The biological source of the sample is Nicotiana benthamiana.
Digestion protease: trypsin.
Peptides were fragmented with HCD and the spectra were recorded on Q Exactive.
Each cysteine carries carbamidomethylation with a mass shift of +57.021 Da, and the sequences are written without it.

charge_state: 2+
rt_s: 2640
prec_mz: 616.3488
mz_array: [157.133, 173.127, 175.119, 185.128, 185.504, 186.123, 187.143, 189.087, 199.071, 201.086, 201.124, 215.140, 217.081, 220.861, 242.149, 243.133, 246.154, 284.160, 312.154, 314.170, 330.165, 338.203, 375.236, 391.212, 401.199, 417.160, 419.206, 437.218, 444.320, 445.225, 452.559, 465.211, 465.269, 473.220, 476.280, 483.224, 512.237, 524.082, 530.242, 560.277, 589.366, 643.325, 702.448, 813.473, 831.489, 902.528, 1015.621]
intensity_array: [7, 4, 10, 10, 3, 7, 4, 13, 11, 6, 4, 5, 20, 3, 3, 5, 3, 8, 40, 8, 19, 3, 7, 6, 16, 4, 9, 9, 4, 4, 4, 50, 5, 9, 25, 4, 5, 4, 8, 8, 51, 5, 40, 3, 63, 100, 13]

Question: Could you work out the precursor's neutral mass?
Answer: It is 1230.683 Da, since (m/z − 1.00728) × 2 gives that value.

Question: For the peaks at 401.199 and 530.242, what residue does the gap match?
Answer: The residue matching the gap of 129.043 is glutamate (E), residue mass 129.043.

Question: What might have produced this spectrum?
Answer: DTIAEIITSIR, confident

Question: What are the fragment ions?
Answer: 902.528 = y8, 831.489 = y7, 589.366 = y5, 702.448 = y6, 312.154 = b3-H2O, 476.280 = y4, 217.081 = b2, 330.165 = b3, 401.199 = b4, 189.087 = a2, 1015.621 = y9, 199.071 = b2-H2O, 175.119 = y1, 185.128 = internal IA, 530.242 = b5, 314.170 = internal IAE, 157.133 = internal IA-CO, 375.236 = y3, 201.086 = internal AE, 215.140 = internal TI, 643.325 = b6, 512.237 = b5-H2O, 243.133 = internal EI, 173.127 = internal SI-CO, 201.124 = internal SI, 187.143 = internal TI-CO, 813.473 = y7-H2O